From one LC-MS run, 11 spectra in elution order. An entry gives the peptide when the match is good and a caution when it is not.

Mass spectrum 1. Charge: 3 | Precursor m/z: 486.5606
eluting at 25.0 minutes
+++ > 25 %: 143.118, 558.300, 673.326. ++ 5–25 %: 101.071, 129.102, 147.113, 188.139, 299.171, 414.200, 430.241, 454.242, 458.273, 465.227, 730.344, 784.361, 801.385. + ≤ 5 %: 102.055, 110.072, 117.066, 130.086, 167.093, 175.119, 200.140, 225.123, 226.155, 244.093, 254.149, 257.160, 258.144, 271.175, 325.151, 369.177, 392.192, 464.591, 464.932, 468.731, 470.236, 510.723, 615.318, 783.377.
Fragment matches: 101.071 Imm-Q, 102.055 Imm-E, 110.072 Imm-H, 129.102 y1-H2O, 130.086 y1-NH3, 147.113 y1, 257.160 y2-H2O, 258.144 y2-NH3, 465.227 prec-CH4SO^3, 470.236 y7^2
Best match: M[Oxidation]EELH[Carbamidomethyl]NQEVQK, 25%; M[Oxidation]EELHNQE[Carbamidomethyl]VQK, 10%
Same sequence; the site is what is uncertain.

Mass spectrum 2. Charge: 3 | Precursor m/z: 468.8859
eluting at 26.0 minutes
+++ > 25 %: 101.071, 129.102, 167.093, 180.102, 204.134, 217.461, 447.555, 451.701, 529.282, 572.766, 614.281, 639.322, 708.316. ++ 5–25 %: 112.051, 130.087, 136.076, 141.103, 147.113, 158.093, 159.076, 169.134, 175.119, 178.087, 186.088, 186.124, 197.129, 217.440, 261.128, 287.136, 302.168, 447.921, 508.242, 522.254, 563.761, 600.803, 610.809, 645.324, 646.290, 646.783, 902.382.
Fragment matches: 129.102 y1-H2O, 130.087 y1-NH3, 147.113 y1, 186.124 y2-H2O, 197.129 b2-CH4SO, 204.134 y2, 261.128 b2, 447.555 prec-CH4SO^3, 451.701 y9^2, 508.242 y10^2, 522.254 y6, 563.761 y11-H2O^2, 572.766 y11^2, 614.281 y12-CH4SO^2, 646.290 y12^2, 708.316 y8
Best match: LM[Oxidation]ELH[Carbamidomethyl]GEGSSSGK, 70%

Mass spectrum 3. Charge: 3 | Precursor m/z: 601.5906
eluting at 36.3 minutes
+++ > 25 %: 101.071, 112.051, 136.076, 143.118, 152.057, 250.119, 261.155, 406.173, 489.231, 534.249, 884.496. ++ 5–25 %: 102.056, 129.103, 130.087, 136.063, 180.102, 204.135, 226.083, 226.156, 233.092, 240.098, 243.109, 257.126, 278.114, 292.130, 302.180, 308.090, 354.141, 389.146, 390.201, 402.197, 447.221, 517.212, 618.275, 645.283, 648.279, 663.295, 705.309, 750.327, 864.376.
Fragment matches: 101.071 Imm-Q, 102.056 Imm-E, 136.076 Imm-Y, 243.109 internal QN, 250.119 a2, 257.126 internal QQ, 261.155 y2, 278.114 b2, 292.130 internal YQ, 389.146 b3-NH3, 390.201 y3, 402.197 internal SGEK, 406.173 b3, 447.221 y4, 517.212 b4-NH3, 534.249 y5, 645.283 y6-H2O, 648.279 b5, 663.295 y6, 750.327 y7, 864.376 y8
Best match: NYQQNYQNSESGEKN, 99%
Mods: none
Elemental formula: C73H107N23O31
Theoretical neutral mass: 1801.7503 Da
Specificity: one end was not made by the enzyme

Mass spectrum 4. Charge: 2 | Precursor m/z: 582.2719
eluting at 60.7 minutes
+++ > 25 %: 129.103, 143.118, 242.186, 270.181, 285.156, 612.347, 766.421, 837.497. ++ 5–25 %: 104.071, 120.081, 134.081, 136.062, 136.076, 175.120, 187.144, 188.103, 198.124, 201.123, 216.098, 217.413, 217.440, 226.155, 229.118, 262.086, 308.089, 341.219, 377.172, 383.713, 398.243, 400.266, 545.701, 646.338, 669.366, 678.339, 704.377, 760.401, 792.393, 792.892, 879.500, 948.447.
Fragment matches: 175.120 y1, 188.103 a2, 216.098 b2, 704.377 y5, 948.447 y7
Best match: NTDEMVE[Carbamidomethyl]LR, 25%; NTDEM[Carbamidomethyl]VELR, 10%
Same sequence; the site is what is uncertain.

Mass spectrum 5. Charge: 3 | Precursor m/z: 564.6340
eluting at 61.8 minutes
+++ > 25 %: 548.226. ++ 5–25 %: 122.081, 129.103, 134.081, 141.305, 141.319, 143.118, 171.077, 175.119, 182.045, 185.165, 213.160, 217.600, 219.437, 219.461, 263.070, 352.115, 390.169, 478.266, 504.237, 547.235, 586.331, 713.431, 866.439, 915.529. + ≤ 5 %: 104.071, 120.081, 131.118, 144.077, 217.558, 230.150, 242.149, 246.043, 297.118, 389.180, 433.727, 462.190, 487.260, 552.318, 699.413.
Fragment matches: 175.119 y1, 242.149 b2, 389.180 b3, 487.260 y5, 552.318 y10^2, 586.331 y6, 699.413 y7
Best match: LQM[Oxidation]EAPH[Carbamidomethyl]IIVGTPGR, 35%

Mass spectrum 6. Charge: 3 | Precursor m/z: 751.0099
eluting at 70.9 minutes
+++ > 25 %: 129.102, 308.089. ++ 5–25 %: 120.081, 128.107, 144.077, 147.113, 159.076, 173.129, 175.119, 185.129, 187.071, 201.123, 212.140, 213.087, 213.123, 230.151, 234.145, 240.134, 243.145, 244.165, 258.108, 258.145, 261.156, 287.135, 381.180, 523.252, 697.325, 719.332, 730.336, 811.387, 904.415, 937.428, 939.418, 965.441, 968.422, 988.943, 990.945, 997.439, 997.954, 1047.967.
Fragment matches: 120.081 Imm-F, 129.102 a1, 147.113 y1, 159.076 internal TG, 187.071 internal GE, 230.151 a2, 234.145 y2, 240.134 b2-H2O, 258.108 internal GEA, 258.145 b2, 381.180 y3, 523.252 y5, 697.325 y13^2, 811.387 y15^2, 904.415 y17^2, 937.428 y9, 965.441 y19-CH4SO^2, 997.439 y19^2, 1047.967 y20^2
Best match: [Carbamidomethyl]-VTGEADVEFATHEDAVAAM[Oxidation]SK, 35%

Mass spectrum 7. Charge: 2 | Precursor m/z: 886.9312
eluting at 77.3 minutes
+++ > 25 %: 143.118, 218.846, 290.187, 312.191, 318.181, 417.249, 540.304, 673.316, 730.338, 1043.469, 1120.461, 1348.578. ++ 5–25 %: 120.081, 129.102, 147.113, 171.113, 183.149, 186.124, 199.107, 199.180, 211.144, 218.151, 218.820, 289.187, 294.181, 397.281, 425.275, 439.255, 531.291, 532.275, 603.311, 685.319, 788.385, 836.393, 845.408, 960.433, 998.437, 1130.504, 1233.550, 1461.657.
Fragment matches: 129.102 y1-H2O, 147.113 y1, 171.113 a2, 183.149 internal PL-CO, 199.107 b2, 211.144 internal PL, 218.151 y2, 289.187 y3, 294.181 b3-H2O, 312.191 b3, 397.281 a4, 417.249 y4, 425.275 b4, 439.255 internal PLID, 532.275 y5, 540.304 b5, 603.311 y6, 788.385 y8, 836.393 y15^2, 960.433 y9, 1120.461 y10, 1233.550 y11, 1348.578 y12, 1461.657 y13
Best match: TPLIDLC[Carbamidomethyl]D[Carbamidomethyl]GQADQAAK, 65%

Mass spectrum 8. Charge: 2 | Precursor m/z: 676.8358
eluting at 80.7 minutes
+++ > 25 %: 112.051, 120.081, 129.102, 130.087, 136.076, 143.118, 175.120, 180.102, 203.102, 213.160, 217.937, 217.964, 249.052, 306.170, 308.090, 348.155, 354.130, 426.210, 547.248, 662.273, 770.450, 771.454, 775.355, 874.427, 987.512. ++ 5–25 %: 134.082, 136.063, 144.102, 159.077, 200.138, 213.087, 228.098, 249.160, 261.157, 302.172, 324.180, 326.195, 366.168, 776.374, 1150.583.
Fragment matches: 136.076 Imm-Y, 175.120 y1, 203.102 b2, 348.155 b3-H2O, 366.168 b3, 547.248 y4, 662.273 y5, 775.355 y6, 874.427 y7, 987.512 y8, 1150.583 y9
Best match: TTYLVLDE[Carbamidomethyl]ADR, 40%; TTYLVLDEAD[Carbamidomethyl]R, 30%
Same sequence; the site is what is uncertain.

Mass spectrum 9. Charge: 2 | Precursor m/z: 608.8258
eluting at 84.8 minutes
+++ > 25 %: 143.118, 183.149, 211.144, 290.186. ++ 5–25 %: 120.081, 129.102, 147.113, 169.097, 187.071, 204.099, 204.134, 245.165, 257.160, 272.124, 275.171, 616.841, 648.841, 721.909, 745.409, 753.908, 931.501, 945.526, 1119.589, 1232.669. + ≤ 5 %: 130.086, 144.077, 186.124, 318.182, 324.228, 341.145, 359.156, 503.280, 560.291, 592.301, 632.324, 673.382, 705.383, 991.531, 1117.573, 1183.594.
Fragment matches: 129.102 y1-H2O, 130.086 y1-NH3, 147.113 y1, 272.124 b2, 341.145 b3-H2O, 359.156 b3, 503.280 y4, 632.324 y5, 745.409 y6, 945.526 y8, 1117.573 y9
Best match: VD[Carbamidomethyl]SLLENLEK, 35%

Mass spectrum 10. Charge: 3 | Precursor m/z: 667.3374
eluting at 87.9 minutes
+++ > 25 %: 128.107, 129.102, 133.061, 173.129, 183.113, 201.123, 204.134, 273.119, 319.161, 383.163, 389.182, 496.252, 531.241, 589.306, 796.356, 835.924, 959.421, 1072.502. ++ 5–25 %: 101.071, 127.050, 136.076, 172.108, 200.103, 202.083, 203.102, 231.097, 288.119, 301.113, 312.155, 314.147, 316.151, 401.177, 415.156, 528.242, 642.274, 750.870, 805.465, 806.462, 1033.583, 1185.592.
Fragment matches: 101.071 Imm-Q, 129.102 y1-H2O, 136.076 Imm-Y, 173.129 a2, 183.113 b2-H2O, 201.123 b2, 203.102 internal TE-CO, 231.097 internal TE, 288.119 internal TEG, 312.155 b3-H2O, 316.151 internal TDV, 319.161 y2, 528.242 y8-NH3^2, 531.241 y4, 642.274 y5-NH3, 750.870 y12^2, 796.356 y6, 835.924 y14^2, 959.421 y7, 1072.502 y8, 1185.592 y9
Best match: VTEGLTDVILYHQPDD[Carbamidomethyl]K, 70%

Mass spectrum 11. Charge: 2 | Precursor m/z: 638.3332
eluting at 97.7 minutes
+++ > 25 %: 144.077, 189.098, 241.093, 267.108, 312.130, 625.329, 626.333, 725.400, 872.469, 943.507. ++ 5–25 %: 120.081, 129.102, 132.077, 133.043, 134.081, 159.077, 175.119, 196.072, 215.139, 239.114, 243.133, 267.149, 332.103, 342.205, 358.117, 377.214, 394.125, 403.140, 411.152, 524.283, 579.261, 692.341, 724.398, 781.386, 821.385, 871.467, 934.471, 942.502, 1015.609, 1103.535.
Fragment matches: 175.119 y1, 215.139 a2, 243.133 b2, 342.205 b3, 579.261 y4, 692.341 y5, 821.385 y6, 934.471 y7
Best match: IEVIEIMTD[Carbamidomethyl]R, 35%; IEVIEIM[Carbamidomethyl]TDR, 5%
Same sequence; the site is what is uncertain.

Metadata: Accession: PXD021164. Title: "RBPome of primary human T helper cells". Species sampled: Homo sapiens. The sample: material: CD4+ T helper cells (TH0 culture); treatment: UV crosslinking; extract: oligo-dT RNA interactome capture eluate, RNase treated. Digestion was done with trypsin. Tandem mass spectra were obtained on Q Exactive HF by means of HCD fragmentation.